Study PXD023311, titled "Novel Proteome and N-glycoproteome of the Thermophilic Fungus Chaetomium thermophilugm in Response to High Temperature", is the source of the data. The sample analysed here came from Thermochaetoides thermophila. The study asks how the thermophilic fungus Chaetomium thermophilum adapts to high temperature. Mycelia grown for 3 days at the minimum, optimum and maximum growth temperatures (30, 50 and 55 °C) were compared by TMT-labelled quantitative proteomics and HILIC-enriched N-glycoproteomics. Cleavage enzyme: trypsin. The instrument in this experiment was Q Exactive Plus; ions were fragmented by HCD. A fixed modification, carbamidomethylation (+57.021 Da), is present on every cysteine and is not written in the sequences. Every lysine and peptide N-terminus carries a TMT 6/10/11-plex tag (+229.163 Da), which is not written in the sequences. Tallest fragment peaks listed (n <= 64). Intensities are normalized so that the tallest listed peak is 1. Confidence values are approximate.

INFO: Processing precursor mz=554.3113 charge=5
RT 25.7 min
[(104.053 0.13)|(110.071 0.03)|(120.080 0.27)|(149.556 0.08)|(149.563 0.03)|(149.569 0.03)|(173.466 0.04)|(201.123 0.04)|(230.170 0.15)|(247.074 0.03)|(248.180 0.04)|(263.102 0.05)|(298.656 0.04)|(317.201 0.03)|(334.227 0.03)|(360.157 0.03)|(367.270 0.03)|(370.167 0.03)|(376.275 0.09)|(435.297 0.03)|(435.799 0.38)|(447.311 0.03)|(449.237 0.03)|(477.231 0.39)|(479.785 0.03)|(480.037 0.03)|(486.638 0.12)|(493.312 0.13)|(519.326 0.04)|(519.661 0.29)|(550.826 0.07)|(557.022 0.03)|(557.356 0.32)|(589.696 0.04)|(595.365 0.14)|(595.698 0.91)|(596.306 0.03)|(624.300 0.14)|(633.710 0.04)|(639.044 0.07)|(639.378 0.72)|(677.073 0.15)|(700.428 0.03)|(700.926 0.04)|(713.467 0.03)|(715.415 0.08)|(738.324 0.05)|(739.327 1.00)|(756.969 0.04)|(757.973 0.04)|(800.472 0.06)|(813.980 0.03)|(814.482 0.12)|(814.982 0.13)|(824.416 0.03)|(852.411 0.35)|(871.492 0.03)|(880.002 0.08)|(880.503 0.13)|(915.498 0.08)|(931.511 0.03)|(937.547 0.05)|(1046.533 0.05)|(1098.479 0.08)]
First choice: SCFDLMDIVKDDHKK (99%)
Theoretical neutral mass: 2766.5220 Da
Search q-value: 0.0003
Protein match: Importin N-terminal domain-containing protein (CTHT_0036850, G0S7M4)
Species: Chaetomium thermophilum
Measured neutral mass: 2766.520 Da
Order not shown by the fragments: none
Explained peaks: [(376.275, "y1"), (367.270, "y2++"), (435.799, "y3++"), (493.312, "y4++"), (550.826, "y5++"), (486.638, "y6+++"), (519.661, "y7+++"), (557.356, "y8+++"), (595.698, "y9+++"), (639.378, "y10+++"), (677.073, "y11+++"), (715.415, "y12+++"), (317.201, "b1"), (477.231, "b2"), (624.300, "b3"), (739.327, "b4"), (852.411, "b5"), (1098.479, "b7"), (449.237, "a2"), (596.306, "a3"), (824.416, "a5"), (247.074, "internal MD"), (263.102, "internal FD"), (360.157, "internal DLM"), (104.053, "Imm-M"), (110.071, "Imm-H"), (120.080, "Imm-F"), (230.170, "intact tag")]